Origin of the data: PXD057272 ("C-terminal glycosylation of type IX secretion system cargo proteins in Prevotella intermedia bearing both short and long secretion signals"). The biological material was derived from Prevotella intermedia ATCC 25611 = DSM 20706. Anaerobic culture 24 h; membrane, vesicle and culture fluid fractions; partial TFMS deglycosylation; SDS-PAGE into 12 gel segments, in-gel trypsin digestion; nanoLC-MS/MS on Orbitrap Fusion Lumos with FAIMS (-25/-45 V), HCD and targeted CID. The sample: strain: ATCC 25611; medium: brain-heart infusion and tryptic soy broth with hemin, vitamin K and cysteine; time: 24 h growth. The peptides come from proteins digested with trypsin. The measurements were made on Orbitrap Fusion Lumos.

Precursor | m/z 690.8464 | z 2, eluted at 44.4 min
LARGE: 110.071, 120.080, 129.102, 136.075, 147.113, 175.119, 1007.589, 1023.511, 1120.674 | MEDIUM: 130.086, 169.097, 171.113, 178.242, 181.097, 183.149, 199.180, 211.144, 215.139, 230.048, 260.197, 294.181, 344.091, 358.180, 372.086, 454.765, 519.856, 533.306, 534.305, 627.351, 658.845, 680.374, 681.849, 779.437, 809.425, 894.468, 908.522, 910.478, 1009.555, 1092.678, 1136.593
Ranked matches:
1) M(ox)PIEDVFSITGR (confidence 0.95)
PTMs: oxidation on M1
Formula: C60H97N15O20S
Mass error: +2.0 ppm
Explained intensity: 30%
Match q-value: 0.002
Protein: Elongation factor Tu (tuf, A0A2G9IHV0)
Location: 214-225
Species: Prevotella intermedia
Specificity: one end was not made by the enzyme
Peaks accounted for:
120.080 → imm F
175.119 → y1
181.097 → b2-CH4SO
294.181 → b3-CH4SO
358.180 → b3
533.306 → y5
658.845 → precursor-CH4SO^2+
680.374 → y6
779.437 → y7
894.468 → y8
1023.511 → y9
1136.593 → y10